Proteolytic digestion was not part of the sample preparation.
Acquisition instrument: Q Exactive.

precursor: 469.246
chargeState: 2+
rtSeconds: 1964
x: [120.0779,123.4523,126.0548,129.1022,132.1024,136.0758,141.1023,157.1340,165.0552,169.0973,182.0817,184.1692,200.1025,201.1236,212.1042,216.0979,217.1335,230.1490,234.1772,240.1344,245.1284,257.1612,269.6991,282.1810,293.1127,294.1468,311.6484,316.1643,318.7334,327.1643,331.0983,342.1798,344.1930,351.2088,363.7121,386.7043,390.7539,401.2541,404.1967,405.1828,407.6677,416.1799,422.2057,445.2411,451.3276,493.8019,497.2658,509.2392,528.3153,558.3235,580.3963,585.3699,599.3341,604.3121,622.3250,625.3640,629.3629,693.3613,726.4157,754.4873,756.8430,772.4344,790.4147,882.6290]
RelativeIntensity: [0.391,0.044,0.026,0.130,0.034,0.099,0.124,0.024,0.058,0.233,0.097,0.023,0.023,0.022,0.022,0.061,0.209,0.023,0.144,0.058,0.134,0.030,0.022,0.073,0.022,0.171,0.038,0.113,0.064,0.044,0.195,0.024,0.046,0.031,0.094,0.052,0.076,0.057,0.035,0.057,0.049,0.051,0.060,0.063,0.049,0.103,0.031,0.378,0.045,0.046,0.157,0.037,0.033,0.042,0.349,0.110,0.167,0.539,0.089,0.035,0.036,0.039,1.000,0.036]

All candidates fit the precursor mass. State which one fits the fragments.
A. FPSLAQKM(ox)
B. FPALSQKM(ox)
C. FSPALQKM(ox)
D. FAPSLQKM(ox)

Option B.

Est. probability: 99%
Fragment ions: y7 790.4147 | y6 693.3613 | immonium F 120.0779 | y4 509.2392 | y5 622.3250 | int PA 169.0973 | a2 217.1335 | y2 294.1468 | y6-CH4SO 629.3629 | b2 245.1284 | int PA-CO 141.1023 | b3 316.1643 | int PALSQK 625.3640 | y7-CH4SO 726.4157 | int PAL 282.1810 | y4-CH4SO 445.2411 | int SQ 216.0979 | y3 422.2057 | y3-NH3 405.1828 | y7-H2O++ 386.7043 | int SQK 344.1930 | y5-CH4SO 558.3235 | y5-H2O 604.3121 | b7 772.4344 | y3-H2O 404.1967 | int QK 257.1612 | y2-CH4SO 230.1490 | int LS 201.1236